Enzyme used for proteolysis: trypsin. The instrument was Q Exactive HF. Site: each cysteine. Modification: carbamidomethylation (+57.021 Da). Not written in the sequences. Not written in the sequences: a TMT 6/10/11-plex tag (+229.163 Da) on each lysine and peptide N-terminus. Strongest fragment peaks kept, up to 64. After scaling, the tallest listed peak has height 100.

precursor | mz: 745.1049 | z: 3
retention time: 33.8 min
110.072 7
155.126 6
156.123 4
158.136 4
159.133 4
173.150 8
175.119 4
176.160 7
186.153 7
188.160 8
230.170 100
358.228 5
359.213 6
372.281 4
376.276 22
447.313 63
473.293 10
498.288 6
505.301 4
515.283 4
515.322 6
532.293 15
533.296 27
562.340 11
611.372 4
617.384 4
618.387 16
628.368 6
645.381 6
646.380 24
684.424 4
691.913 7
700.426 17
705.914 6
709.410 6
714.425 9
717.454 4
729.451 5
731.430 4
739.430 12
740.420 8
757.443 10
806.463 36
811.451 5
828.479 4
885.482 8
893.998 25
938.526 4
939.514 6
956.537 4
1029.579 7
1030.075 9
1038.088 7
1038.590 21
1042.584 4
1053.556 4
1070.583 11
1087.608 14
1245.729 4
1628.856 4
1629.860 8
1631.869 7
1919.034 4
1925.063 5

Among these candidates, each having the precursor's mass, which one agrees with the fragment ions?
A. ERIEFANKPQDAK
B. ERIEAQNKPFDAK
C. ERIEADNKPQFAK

B = ERIEAQNKPFDAK. Count the b and y ions that match: 7 for A, 12 for B and 7 for C.

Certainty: 99%
Ion assignments: 230.170: intact tag, 359.213: b1, 376.276: y1, 447.313: y2, 498.288: b2-NH3, 562.340: y3, 611.372: b3-NH3, 705.914: b8-NH3++, 709.410: y4, 714.425: b8++, 729.451: a4, 739.430: parent-NH3+++, 740.420: b4-NH3, 757.443: b4, 806.463: y5, 811.451: b5-NH3, 828.479: b5, 885.482: b11-NH3++, 893.998: b11++, 938.526: b6-H2O, 939.514: b6-NH3, 956.537: b6, 1042.584: a7, 1053.556: b7-NH3, 1070.583: b7